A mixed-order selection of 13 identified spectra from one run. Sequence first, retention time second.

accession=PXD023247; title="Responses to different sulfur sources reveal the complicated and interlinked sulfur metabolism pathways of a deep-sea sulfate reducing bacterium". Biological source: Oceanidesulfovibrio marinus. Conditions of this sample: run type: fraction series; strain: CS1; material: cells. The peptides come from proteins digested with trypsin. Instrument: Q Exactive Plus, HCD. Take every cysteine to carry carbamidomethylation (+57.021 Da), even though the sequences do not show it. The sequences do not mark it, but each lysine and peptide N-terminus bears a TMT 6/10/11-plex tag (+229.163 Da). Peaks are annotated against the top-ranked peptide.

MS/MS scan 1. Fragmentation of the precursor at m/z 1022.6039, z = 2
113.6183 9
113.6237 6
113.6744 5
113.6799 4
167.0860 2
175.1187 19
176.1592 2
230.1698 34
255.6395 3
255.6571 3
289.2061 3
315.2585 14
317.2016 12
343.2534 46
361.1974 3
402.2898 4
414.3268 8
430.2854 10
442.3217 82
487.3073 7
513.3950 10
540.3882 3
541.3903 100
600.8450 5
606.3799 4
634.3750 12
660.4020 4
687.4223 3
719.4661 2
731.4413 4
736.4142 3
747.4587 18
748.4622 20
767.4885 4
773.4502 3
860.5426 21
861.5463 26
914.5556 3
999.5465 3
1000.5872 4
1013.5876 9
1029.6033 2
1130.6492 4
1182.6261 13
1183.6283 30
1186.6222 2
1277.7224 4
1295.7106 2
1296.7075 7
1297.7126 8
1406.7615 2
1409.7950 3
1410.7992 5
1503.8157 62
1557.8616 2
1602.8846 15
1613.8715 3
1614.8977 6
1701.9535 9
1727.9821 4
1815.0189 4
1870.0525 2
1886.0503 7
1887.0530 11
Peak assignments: y1 (175.1187), cleaved tag (230.1698), a1 (315.2585), b1 (343.2534), a2 (414.3268), b2 (442.3217), a3 (513.3950), b3 (541.3903), y6 (660.4020), y7 (731.4413), b5 (767.4885), b6 (914.5556), p-H2O++ (1013.5876), y10 (1029.6033), y11 (1130.6492), y12 (1277.7224), y13 (1406.7615), y14 (1503.8157), y15 (1602.8846), y16 (1701.9535)
Shortlist: {"LVVPEFTNALAGTTLLR": "99%"}
tR = 57.1 min

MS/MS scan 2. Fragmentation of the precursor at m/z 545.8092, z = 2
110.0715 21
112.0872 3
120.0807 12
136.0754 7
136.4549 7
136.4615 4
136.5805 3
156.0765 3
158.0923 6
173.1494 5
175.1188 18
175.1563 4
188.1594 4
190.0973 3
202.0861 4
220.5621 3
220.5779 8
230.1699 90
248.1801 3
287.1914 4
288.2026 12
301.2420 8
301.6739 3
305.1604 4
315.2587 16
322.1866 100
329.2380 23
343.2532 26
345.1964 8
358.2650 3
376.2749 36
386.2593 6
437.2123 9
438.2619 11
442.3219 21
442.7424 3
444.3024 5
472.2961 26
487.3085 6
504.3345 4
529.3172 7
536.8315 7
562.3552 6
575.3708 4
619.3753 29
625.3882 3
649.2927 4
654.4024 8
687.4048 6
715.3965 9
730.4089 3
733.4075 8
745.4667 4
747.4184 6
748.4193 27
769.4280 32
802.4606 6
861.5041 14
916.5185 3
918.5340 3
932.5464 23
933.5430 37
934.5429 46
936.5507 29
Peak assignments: imm R-NH3 (112.0872), imm F (120.0807), y1-NH3 (158.0923), y1 (175.1188), cleaved tag (230.1699), a1 (301.2420), y2-NH3 (305.1604), y2 (322.1866), b1 (329.2380), y3 (437.2123), b2 (442.3219), y5 (649.2927), b4 (654.4024), b5 (769.4280)
Shortlist: {"VLPDDFR": "95%"}
tR = 34.3 min

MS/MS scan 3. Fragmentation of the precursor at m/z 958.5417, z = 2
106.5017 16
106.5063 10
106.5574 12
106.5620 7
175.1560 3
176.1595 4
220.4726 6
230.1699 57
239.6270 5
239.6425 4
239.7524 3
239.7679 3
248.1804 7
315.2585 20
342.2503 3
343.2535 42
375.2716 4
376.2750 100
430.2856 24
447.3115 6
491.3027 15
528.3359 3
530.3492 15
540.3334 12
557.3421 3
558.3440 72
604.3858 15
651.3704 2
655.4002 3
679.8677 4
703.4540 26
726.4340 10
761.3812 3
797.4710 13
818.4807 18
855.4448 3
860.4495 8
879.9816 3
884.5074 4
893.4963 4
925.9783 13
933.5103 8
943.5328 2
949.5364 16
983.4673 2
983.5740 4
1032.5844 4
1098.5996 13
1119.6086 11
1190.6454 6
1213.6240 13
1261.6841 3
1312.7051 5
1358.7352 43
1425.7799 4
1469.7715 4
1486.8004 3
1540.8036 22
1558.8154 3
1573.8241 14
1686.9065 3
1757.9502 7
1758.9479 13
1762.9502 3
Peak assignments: cleaved tag (230.1699), a1 (315.2585), b1 (343.2535), y1 (376.2750), b2 (430.2856), y2 (491.3027), a3 (530.3492), b3-H2O (540.3334), b3 (558.3440), y3 (604.3858), b4 (655.4002), y11++ (679.8677), y4 (703.4540), b5 (726.4340), b6 (797.4710), y5 (818.4807), b7 (884.5074), y6 (933.5103), p-H2O++ (949.5364), b8 (983.5740), y7 (1032.5844), b9 (1098.5996), y8 (1119.6086), y9 (1190.6454), b10 (1213.6240), y10 (1261.6841), b11 (1312.7051), y11 (1358.7352), b12 (1425.7799), y12-NH3 (1469.7715), y12 (1486.8004), b13 (1540.8036), y13 (1573.8241)
Shortlist: {"ISQPAASVDDVLDK": "99%"}
tR = 41.4 min

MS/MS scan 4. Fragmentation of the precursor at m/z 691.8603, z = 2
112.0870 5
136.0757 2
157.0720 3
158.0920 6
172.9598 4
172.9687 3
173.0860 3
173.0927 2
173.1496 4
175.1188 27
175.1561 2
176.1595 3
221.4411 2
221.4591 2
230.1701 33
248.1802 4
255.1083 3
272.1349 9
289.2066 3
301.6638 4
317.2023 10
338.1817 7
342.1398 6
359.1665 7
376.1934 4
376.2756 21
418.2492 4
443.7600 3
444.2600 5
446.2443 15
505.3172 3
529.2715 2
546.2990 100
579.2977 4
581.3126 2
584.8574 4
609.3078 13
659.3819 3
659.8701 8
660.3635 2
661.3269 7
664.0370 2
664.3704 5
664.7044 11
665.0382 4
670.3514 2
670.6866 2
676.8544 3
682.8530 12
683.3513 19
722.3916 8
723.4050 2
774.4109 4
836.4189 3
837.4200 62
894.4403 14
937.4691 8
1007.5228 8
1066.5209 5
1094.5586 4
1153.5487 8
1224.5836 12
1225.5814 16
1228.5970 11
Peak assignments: imm R-NH3 (112.0870), imm Y (136.0757), y1-NH3 (158.0920), y1 (175.1188), cleaved tag (230.1701), y2-NH3 (272.1349), a1 (289.2066), b1 (317.2023), y3-NH3 (359.1665), y3 (376.1934), a2 (418.2492), b2 (446.2443), y5-NH3 (529.2715), y5 (546.2990), a3 (581.3126), b3 (609.3078), y6 (661.3269), p-H2O++ (682.8530), p-NH3++ (683.3513), b4 (722.3916), y7 (774.4109), b5 (837.4200), b6 (894.4403), y8 (937.4691), b7 (1007.5228), y9 (1066.5209), b8 (1094.5586)
Shortlist: {"SEYIDGLSNR": "99%"}
tR = 25.4 min

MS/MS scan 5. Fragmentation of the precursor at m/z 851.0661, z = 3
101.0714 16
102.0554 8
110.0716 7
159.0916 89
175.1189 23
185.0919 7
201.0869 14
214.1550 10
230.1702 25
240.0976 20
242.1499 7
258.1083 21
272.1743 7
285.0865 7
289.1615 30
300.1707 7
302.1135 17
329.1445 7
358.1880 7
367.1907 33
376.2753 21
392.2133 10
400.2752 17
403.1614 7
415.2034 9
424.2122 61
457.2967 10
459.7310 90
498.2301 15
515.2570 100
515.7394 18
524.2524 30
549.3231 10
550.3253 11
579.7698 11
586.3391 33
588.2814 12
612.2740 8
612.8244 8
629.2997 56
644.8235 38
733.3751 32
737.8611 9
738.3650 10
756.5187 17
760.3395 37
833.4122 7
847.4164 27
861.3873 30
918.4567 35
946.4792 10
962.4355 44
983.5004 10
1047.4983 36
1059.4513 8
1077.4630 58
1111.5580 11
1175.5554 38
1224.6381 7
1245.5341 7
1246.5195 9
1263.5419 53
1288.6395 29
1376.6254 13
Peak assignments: imm Q (101.0714), imm E (102.0554), imm W (159.0916), y1 (175.1189), AE internal (201.0869), QL-CO internal (214.1550), cleaved tag (230.1702), EQ-H2O internal (240.0976), QL internal (242.1499), EQ internal (258.1083), LW-CO internal (272.1743), y2 (289.1615), LW internal (300.1707), WD internal (302.1135), AEQ internal (329.1445), b2 (400.2752), WDT internal (403.1614), b3 (457.2967), y4-NH3 (498.2301), y4 (515.2570), b4 (586.3391), y5-NH3 (612.2740), y5 (629.2997), b5 (733.3751), y6 (760.3395), b6 (847.4164), y7 (861.3873), b7 (918.4567), y8 (962.4355), b8-CH4SO (983.5004), b8 (1047.4983), y9-H2O (1059.4513), y9 (1077.4630), b9-CH4SO (1111.5580), b9 (1175.5554), b10-CH4SO (1224.6381), y10-H2O (1245.5341), y10-NH3 (1246.5195), y10 (1263.5419), b10 (1288.6395), y11 (1376.6254)
Shortlist: {"GLGEM[Oxidation]NAEQLWDTTMNPENR": "99%"}
tR = 43.4 min

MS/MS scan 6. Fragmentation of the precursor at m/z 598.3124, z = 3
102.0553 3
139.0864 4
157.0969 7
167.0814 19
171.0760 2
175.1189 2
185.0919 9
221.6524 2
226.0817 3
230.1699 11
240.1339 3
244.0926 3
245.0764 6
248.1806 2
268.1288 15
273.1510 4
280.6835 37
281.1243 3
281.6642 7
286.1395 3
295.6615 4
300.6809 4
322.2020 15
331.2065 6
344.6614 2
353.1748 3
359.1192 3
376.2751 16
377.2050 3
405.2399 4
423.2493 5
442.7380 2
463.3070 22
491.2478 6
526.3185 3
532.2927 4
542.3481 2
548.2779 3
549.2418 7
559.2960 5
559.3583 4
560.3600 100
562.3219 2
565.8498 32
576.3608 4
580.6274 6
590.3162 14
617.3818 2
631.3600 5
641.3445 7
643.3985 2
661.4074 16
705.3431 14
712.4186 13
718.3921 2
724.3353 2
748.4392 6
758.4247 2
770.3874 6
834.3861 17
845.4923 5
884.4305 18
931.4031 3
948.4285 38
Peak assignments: imm E (102.0553), PS-CO internal (157.0969), PS-H2O internal (167.0814), PS internal (185.0919), EN-H2O internal (226.0817), cleaved tag (230.1699), EN internal (244.0926), DE internal (245.0764), PST-H2O internal (268.1288), y3++ (280.6835), PST internal (286.1395), y4-H2O++ (322.2020), y4++ (331.2065), DEN internal (359.1192), y1 (376.2751), b1 (377.2050), y6++ (423.2493), y2 (463.3070), b2 (491.2478), b3-CH4SO (526.3185), y3-H2O (542.3481), y3 (560.3600), a3 (562.3219), b3 (590.3162), b4-CH4SO (641.3445), y4-H2O (643.3985), y4 (661.4074), b4 (705.3431), y5 (748.4392), b5-CH4SO (770.3874), b5 (834.3861), y6 (845.4923), b6-CH4SO (884.4305), b6-NH3 (931.4031), b6 (948.4285)
Shortlist: {"M[Oxidation]NVDENPSTPSK": "99%"}
tR = 16.3 min

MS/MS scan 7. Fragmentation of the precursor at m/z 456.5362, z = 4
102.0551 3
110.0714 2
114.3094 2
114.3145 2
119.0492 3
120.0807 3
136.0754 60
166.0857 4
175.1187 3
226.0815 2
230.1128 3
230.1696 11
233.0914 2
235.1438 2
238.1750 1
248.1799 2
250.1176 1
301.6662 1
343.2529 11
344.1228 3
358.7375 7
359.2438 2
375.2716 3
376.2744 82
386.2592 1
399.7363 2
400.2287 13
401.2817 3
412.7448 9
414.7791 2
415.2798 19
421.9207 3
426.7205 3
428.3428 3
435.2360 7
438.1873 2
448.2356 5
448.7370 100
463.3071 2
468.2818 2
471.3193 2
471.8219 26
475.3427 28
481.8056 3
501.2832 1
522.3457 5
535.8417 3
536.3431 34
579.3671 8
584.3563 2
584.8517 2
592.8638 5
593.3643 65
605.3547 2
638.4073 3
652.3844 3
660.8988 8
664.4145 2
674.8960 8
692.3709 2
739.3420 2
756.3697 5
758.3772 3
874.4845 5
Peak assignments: imm E (102.0551), imm Y (136.0754), cleaved tag (230.1696), y2++ (238.1750), b2++ (358.7375), y1 (376.2744), b3++ (415.2798), b4-NH3++ (463.3071), b4++ (471.8219), y2 (475.3427), b5++ (536.3431), b6-H2O++ (584.3563), b6-NH3++ (584.8517), b6++ (593.3643), y3 (638.4073), b7++ (674.8960)
Shortlist: {"KELLENYVK": "99%"}
tR = 36.6 min

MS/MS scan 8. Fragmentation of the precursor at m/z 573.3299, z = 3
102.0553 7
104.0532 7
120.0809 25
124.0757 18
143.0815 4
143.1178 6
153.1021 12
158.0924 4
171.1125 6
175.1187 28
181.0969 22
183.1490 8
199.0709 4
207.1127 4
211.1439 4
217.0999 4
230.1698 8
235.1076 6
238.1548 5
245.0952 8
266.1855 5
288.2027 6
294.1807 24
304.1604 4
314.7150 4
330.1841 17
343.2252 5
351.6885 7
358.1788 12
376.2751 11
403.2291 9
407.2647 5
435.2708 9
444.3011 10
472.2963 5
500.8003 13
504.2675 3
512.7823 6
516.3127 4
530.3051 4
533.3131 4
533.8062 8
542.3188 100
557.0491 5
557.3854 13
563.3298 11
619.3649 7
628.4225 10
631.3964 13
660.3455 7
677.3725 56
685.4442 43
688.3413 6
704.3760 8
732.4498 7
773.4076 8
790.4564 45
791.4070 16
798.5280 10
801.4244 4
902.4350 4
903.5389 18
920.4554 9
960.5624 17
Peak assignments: imm E (102.0553), imm M (104.0532), y1-NH3 (158.0924), y1 (175.1187), cleaved tag (230.1698), y2 (304.1604), y3 (403.2291), b2 (444.3011), y4 (516.3127), b3 (557.3854), b4 (628.4225), b5 (685.4442), y6 (704.3760), y7 (791.4070), b6 (798.5280), y8-H2O (902.4350), y8 (920.4554)
Shortlist: {"TLIAGLESMGIVER": "99%"}
tR = 53.4 min

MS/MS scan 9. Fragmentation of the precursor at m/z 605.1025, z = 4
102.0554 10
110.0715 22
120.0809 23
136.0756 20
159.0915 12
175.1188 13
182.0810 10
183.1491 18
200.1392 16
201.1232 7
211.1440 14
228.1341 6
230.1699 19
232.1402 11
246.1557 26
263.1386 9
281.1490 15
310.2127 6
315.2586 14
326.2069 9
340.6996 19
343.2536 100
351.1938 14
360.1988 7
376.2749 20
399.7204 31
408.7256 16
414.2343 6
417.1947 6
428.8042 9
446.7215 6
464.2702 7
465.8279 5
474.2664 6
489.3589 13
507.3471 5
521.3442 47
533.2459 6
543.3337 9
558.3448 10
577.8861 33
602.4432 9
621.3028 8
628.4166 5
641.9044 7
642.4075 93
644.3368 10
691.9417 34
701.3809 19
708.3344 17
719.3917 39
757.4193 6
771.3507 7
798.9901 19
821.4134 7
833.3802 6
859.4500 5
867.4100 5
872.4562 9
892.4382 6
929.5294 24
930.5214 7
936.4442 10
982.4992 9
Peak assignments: imm E (102.0554), y1 (175.1188), GIG internal (228.1341), cleaved tag (230.1699), y2 (246.1557), b4++ (428.8042), y4 (474.2664), b6++ (521.3442), b7++ (577.8861), y5 (621.3028), b8++ (642.4075), y6-CH4SO (644.3368), b9++ (691.9417), y6 (708.3344), y7-CH4SO (757.4193), b11++ (798.9901), y7 (821.4134), y8 (936.4442)
Shortlist: {"KVGIGQLEVVDLSM[Oxidation]LDAR": "99%"}
tR = 48.9 min

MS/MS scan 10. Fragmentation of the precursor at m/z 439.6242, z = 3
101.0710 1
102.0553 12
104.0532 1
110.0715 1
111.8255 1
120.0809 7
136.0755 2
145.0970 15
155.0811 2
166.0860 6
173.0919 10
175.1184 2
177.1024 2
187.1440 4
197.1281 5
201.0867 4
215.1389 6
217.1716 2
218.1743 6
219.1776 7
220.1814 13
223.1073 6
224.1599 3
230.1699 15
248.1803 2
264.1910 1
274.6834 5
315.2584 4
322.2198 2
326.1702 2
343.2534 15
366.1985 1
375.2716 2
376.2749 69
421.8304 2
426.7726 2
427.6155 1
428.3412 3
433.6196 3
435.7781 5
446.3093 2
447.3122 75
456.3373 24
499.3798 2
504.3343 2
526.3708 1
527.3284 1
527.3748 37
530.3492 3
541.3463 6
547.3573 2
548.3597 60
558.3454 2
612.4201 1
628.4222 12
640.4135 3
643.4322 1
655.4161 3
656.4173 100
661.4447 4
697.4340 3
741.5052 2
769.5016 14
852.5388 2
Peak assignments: imm E (102.0553), TA-CO internal (145.0970), TA-H2O internal (155.0811), TA internal (173.0919), IT-CO internal (187.1440), IT-H2O internal (197.1281), AE internal (201.0867), IT internal (215.1389), y2++ (224.1599), cleaved tag (230.1699), y3++ (274.6834), a1 (315.2584), y4-H2O++ (322.2198), b1 (343.2534), y1 (376.2749), a2 (428.3412), p-H2O+++ (433.6196), y2 (447.3122), b2 (456.3373), a3 (499.3798), b3 (527.3748), y3-H2O (530.3492), y3 (548.3597), a4 (628.4222), y4-H2O (643.4322), b4 (656.4173), y4 (661.4447), a5 (741.5052), b5 (769.5016), b6-H2O (852.5388)
Shortlist: {"LIAEITAK": "99%"}
tR = 44.1 min

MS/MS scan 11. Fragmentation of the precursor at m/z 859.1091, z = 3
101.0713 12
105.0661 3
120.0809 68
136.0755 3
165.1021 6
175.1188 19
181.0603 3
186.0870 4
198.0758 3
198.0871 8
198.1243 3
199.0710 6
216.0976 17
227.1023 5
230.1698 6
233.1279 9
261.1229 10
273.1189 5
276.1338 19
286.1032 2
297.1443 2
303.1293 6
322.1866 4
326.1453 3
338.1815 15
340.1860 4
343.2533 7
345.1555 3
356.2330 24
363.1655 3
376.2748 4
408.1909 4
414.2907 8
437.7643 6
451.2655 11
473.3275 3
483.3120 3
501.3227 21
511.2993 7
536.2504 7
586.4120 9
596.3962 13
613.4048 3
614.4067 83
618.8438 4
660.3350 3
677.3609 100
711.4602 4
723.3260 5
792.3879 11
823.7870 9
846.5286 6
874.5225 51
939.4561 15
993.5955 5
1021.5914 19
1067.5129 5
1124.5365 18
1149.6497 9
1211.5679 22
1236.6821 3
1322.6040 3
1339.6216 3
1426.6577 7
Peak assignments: imm Q (101.0713), imm F (120.0809), imm Y (136.0755), y1 (175.1188), GQ internal (186.0870), QS-H2O internal (198.0871), QS internal (216.0976), PE internal (227.1023), cleaved tag (230.1698), PY-CO internal (233.1279), PY internal (261.1229), QSG internal (273.1189), FQ internal (276.1338), SQS internal (303.1293), y2 (338.1815), PEL internal (340.1860), b1 (343.2533), FQS-H2O internal (345.1555), FQS internal (363.1655), PYF internal (408.1909), b2 (414.2907), y3 (451.2655), a3 (473.3275), b3-H2O (483.3120), b3 (501.3227), PYFQ internal (536.2504), a4 (586.4120), b4-H2O (596.3962), b4 (614.4067), y5-NH3 (660.3350), y5 (677.3609), b5 (711.4602), y6 (792.3879), a6 (846.5286), b6 (874.5225), y7 (939.4561), a7 (993.5955), b7 (1021.5914), y8 (1067.5129), y9 (1124.5365), b8 (1149.6497), y10 (1211.5679), b9 (1236.6821), y11-NH3 (1322.6040), y11 (1339.6216), y12 (1426.6577)
Shortlist: {"IASLPYFQSQSGQFDPELYR": "99%"}
tR = 52.3 min

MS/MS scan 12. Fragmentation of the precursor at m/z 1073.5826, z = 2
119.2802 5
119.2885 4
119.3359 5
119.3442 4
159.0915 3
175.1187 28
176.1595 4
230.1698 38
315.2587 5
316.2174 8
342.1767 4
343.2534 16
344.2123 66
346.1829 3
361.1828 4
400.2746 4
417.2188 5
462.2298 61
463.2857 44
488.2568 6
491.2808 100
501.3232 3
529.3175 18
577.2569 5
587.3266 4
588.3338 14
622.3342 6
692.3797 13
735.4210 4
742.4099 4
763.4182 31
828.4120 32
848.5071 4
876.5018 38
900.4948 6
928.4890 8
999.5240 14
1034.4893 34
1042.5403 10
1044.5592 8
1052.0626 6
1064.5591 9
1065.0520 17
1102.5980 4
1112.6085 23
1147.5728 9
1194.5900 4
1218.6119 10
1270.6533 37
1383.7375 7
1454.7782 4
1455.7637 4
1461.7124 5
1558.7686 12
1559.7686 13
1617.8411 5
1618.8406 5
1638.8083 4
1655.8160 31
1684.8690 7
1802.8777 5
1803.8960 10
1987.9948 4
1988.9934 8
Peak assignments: imm W (159.0915), y1 (175.1187), cleaved tag (230.1698), a1 (315.2587), b1 (343.2534), y3 (346.1829), b2 (400.2746), y4 (417.2188), y5 (488.2568), a3 (501.3232), b3 (529.3175), y6 (587.3266), b4 (692.3797), a5 (735.4210), b5 (763.4182), a6 (848.5071), b6 (876.5018), y10 (1044.5592), b8 (1102.5980), y12 (1270.6533), y13 (1383.7375), y14 (1454.7782), y15 (1617.8411), y15 isotope (1618.8406), y17 (1803.8960)
Shortlist: {"LGEYALPEGWTIVAAGNR": "99%"}
Likely co-fragmented peptide: NFPPGWALPGGFVDTGER [z=2] - y3 (361.1828), y4 (462.2298), b2 (491.2808), y5 (577.2569), b3 (588.3338), b5 (742.4099), b6 (928.4890), b7 (999.5240), y10 (1034.4893), b8 (1112.6085), y11 (1147.5728), y12 (1218.6119), y14 (1461.7124), y15 (1558.7686), y16 (1655.8160), b14 (1684.8690), y17 (1802.8777)
tR = 53.7 min

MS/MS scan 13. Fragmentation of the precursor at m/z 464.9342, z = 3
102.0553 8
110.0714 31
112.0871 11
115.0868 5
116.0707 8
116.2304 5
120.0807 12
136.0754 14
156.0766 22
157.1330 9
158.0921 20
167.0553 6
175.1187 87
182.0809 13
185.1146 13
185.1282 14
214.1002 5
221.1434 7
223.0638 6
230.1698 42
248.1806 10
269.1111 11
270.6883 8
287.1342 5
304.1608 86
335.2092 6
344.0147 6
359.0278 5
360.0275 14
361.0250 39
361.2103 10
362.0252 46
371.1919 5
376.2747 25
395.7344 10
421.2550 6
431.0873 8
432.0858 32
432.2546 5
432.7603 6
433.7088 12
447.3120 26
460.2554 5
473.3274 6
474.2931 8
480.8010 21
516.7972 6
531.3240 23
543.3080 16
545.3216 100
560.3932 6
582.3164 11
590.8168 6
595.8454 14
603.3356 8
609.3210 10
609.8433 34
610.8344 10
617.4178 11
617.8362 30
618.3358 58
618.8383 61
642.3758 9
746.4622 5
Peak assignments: imm E (102.0553), imm R-NH3 (112.0871), y1-NH3 (158.0921), y1 (175.1187), cleaved tag (230.1698), y2-NH3 (287.1342), y2 (304.1608), b1 (361.2103), y4++ (395.7344), y5++ (460.2554), b2 (474.2931), b4++ (480.8010), y6++ (516.7972), b5++ (545.3216), b3 (603.3356), b6++ (609.8433)
Shortlist: {"MLEKEER": "99%"}
tR = 18.9 min